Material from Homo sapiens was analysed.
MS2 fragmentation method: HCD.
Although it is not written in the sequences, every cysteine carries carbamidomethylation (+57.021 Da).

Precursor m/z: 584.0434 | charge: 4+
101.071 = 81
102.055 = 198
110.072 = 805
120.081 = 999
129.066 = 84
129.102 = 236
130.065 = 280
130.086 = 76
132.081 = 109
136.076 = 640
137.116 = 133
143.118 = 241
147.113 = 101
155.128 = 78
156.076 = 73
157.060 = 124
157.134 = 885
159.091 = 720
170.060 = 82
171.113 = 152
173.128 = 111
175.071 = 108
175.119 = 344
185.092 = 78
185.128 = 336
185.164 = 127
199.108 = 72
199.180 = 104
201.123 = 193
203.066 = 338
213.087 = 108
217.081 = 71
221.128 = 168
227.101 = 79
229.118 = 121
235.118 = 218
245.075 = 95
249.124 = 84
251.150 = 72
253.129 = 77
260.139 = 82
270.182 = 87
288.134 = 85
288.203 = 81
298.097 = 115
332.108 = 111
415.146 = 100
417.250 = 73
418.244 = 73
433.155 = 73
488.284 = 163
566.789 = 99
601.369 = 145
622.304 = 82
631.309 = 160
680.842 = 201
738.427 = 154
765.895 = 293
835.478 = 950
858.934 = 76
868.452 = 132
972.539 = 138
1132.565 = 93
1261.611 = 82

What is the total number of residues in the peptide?
Residues: 20.

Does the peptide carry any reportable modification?
The answer is no.

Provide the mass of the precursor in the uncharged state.
A neutral mass of 2332.144 Da follows from (m/z − 1.00728) × 4.

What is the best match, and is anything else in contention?
ALSDETWGLVECHPHLALER
Confidence: 99%

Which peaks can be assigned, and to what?
y7 (835.478), a2 (157.134), H immonium (110.072), W immonium (159.091), y1 (175.119), SD internal (203.066), b2 (185.128), y13++ (765.895), GL-CO internal (143.118), HP internal (235.118), y11++ (680.842), E immonium (102.055), LS internal (201.123), y4 (488.284), y10++ (631.309), y6 (738.427), GL internal (171.113), y5 (601.369), y8 (972.539), VE internal (229.118), CH internal (298.097), LS-CO internal (173.128), SDE internal (332.108), SD-CO internal (175.071), y9++ (566.789), DE internal (245.075), y9 (1132.565), GLV internal (270.182), TW internal (288.134), y10 (1261.611), TW-CO internal (260.139), y10-H2O++ (622.304), y14++ (858.934), y3 (417.250), SDET internal (433.155), y7++ (418.244), HL internal (251.150), DE-CO internal (217.081)

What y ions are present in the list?
y1, y3, y4, y5, y6, y7, y8, y9, y10, y11, y13 and y14.

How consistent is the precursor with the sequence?
m/z (calc) = 584.0390; error = +7.5 ppm.

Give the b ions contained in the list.
b2.